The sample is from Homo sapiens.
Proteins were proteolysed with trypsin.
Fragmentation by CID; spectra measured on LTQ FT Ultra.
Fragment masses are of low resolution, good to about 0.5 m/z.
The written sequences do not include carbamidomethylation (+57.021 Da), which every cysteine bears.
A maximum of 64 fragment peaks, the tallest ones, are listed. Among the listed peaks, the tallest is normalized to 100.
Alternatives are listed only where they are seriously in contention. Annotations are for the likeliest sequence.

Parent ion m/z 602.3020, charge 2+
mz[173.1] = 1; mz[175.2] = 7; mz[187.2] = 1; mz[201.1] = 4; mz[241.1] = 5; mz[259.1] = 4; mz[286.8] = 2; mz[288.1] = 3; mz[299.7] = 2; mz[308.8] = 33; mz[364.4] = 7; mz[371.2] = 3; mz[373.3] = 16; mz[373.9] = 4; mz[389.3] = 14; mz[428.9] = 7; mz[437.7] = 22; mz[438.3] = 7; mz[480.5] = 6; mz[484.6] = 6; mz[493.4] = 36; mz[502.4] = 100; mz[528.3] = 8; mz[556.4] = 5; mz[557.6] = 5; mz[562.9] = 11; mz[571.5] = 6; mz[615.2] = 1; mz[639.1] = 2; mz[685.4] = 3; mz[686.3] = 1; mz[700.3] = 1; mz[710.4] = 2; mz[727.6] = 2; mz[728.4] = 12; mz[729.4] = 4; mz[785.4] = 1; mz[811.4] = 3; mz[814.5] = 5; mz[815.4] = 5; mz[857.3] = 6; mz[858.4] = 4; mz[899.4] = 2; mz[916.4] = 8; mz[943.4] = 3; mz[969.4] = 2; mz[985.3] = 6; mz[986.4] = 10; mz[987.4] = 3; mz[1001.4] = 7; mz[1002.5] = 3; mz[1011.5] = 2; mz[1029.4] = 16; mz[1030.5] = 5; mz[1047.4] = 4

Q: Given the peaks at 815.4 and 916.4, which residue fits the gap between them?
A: A gap of 101.0 fits threonine (T), residue mass 101.0.

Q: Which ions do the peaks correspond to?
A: 175.2 is y1 | 288.1 is y2 | 389.3 is y3 | 308.8 is y5(2+) | 373.3 is y6(2+) | 437.7 is y7(2+) | 502.4 is y8(2+) | 201.1 is b2 | 815.4 is b7 | 916.4 is b8 | 1029.4 is b9 | 371.2 is y3-H2O | 528.3 is y4-NH3 | 728.4 is y6-NH3 | 986.4 is y8-NH3 | 493.4 is y8-H2O(2+) | 899.4 is b8-NH3 | 1011.5 is b9-H2O | 173.1 is a2 | 729.4 is y6-NH3+i | 987.4 is y8-NH3+i | 1030.5 is b9+i

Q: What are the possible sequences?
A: AEEEEARTIR [99%]

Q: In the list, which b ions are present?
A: b2, b7, b8 and b9.

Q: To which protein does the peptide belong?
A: E3 ubiquitin-protein ligase RNF26 (RNF26, Q9BY78), residues 337 to 346.

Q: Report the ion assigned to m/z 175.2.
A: That peak, m/z 175.2, is y1: the last residue (R), charge 1+.